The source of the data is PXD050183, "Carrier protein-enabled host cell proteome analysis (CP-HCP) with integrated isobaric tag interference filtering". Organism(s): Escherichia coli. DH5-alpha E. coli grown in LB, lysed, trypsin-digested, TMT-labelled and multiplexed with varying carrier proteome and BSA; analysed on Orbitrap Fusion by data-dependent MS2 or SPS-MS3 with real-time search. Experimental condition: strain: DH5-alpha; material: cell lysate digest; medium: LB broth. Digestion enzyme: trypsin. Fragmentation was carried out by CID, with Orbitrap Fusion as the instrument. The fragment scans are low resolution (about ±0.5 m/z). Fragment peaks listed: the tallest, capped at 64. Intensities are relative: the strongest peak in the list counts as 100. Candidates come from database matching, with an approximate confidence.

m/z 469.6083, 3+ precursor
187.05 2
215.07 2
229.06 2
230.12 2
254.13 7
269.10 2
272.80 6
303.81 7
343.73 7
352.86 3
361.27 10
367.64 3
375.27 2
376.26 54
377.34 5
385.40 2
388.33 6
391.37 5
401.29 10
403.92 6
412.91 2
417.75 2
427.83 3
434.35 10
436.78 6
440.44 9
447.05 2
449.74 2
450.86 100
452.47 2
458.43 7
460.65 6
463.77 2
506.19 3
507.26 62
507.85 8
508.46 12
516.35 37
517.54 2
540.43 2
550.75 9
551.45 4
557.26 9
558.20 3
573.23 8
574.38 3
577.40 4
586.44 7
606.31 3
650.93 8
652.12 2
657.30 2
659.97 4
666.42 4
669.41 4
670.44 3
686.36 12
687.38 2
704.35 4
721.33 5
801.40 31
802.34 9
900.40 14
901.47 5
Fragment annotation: 376.26 y1, 507.26 y2, 254.13 y2 2+, 606.31 y3, 721.33 y4, 361.27 y4 2+, 417.75 y5 2+, 573.23 b3, 686.36 b4, 343.73 b4 2+, 801.40 b5, 401.29 b5 2+, 900.40 b6, 450.86 b6 2+, 516.35 b7 2+, 704.35 y4-NH3, 377.34 y1 isotope, 574.38 b3 isotope, 687.38 b4 isotope, 802.34 b5 isotope, 901.47 b6 isotope
Best match: [+229.1629]-DDIIDVMK[+229.1629]
Confidence: 99%
PTMs: a TMT 6/10/11-plex tag on the N-terminus and a TMT 6/10/11-plex tag on K8
Chemical formula: C56[13C]8H109N11[15N]2O19S
Error: +9.8 ppm
Matched intensity: 68%
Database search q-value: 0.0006
Source protein: DNA-directed RNA polymerase subunit beta (rpoB, P0A8V4)
Protein positions: 423-430
Species: Escherichia coli
Measured neutral mass: 1405.803 Da
Order taken from the database: D1-I3